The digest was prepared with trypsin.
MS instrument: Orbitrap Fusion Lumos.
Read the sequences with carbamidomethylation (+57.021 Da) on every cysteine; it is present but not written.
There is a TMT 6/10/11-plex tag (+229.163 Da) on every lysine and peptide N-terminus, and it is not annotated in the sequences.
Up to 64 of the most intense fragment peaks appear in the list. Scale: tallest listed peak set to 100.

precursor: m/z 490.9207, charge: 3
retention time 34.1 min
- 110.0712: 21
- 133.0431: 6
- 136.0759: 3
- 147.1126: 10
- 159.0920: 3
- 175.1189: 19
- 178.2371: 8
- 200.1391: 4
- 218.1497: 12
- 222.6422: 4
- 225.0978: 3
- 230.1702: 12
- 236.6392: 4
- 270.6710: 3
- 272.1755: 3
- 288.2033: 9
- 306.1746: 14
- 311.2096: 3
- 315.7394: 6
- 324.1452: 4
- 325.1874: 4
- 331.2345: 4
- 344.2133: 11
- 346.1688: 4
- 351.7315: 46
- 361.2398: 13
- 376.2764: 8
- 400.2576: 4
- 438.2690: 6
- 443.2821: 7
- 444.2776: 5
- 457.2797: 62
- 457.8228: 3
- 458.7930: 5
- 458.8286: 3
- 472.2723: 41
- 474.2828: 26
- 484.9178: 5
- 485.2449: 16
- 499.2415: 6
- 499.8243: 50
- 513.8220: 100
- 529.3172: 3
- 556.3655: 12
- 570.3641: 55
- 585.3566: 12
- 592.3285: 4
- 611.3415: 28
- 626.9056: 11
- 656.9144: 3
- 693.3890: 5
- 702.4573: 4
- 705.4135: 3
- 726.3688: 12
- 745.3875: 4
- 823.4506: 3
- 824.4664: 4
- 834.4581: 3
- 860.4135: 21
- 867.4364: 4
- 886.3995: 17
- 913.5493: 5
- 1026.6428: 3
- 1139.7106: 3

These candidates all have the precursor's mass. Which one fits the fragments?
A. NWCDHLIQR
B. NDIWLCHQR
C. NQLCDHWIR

Option: C; peptide: NQLCDHWIR. Matched b and y fragment ions: 2 for A, 2 for B and 13 for C.

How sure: high, 99%
Peak annotations: 472.27 is b2+ | 611.34 is y4+ | 474.28 is y3+ | 110.07 is immonium H | 860.41 is b5+ | 175.12 is y1+ | 886.40 is y6+ | 485.24 is p-NH3+++ | 306.17 is y4++ | 726.37 is y5+ | 585.36 is b3+ | 230.17 is cleaved tag | 344.21 is b1+ | 288.20 is y2+ | 133.04 is immonium C(cam) | 499.24 is b6++ | 444.28 is a2+ | 484.92 is p-H2O+++ | 745.39 is b4+ | 159.09 is immonium W